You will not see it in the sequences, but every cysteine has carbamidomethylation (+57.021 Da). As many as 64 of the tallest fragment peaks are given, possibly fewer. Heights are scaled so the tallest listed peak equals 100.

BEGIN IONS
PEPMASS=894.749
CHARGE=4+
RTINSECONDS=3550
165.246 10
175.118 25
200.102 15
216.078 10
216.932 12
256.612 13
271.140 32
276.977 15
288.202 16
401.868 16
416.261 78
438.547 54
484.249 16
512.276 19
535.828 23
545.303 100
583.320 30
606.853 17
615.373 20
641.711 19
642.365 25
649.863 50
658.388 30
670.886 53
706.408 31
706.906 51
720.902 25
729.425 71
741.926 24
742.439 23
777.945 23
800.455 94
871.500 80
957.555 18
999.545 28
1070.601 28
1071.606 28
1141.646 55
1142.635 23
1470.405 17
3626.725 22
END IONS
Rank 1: LPVSLAGHPVVAAQAAAVQAAAAQAAVAAQAAALEQLR selected as M+1
Conf.: probable, 90%
Could also be: none
Theoretical neutral mass: 3573.9743 Da
Matched intensity: 66%
Bond coverage: 16 of 37
Protein match: AT-rich interactive domain-containing protein 3A (ARID3A, Q99856)
Order not shown by the fragments: L1-V11, A17-V27
Marked peaks:
545.303	y4
800.455	y7
871.500	y8
416.261	y3
729.425	y6
1141.646	y11
670.886	b14^2
706.906	b15^2+i
271.140	internal-AAQ
706.408	b15^2
658.388	y5
1071.606	y10+i
999.545	y9
1070.601	y10
175.118	y1
741.926	b16^2
535.828	b11^2
606.853	b13^2
288.202	y2
200.102	internal-AQ

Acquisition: Biological source: Homo sapiens. Proteolysis was carried out with trypsin. Fragmented by HCD.